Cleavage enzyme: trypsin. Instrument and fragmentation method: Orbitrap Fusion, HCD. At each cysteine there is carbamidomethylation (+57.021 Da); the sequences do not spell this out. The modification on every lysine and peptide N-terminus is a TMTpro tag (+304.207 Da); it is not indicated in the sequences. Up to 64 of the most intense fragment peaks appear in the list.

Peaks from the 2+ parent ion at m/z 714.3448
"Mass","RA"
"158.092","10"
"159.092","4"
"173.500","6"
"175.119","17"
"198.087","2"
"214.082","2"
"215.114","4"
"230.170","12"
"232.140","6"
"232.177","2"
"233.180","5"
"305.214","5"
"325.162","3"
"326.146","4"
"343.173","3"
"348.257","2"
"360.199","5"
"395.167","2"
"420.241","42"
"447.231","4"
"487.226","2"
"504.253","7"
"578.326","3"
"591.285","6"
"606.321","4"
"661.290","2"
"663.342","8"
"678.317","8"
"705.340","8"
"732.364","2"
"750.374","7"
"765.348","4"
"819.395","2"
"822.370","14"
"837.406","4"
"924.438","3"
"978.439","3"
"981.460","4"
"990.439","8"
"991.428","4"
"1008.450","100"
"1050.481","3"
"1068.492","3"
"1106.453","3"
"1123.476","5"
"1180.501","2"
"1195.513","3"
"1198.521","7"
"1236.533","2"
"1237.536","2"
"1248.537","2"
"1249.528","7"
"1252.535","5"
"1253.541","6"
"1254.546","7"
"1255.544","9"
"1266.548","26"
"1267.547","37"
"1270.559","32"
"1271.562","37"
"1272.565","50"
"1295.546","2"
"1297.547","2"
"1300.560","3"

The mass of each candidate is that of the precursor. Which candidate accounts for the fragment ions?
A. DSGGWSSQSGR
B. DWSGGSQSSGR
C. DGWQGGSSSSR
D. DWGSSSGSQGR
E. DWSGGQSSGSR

D. For the b and y ions, the match counts are 6 for A, 8 for B, 5 for C, 18 for D and 7 for E.

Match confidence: 0.99
Peaks accounted for: 175.119: y(1), 232.140: y(2), 360.199: y(3), 447.231: y(4), 504.253: y(5), 591.285: y(6), 678.317: y(7), 765.348: y(8), 822.370: y(9), 1008.450: y(10), 420.241: b(1), 606.321: b(2), 663.342: b(3), 750.374: b(4), 837.406: b(5), 924.438: b(6), 981.460: b(7), 1068.492: b(8), 158.092: y(1)-NH3, 215.114: y(2)-NH3, 343.173: y(3)-NH3, 487.226: y(5)-NH3, 661.290: y(7)-NH3, 990.439: y(10)-H2O, 991.428: y(10)-NH3, 732.364: b(4)-H2O, 819.395: b(5)-H2O, 1050.481: b(8)-H2O, 578.326: a(2), 705.340: precursor-H2O(2+), 159.092: immonium W, 305.214: cleaved tag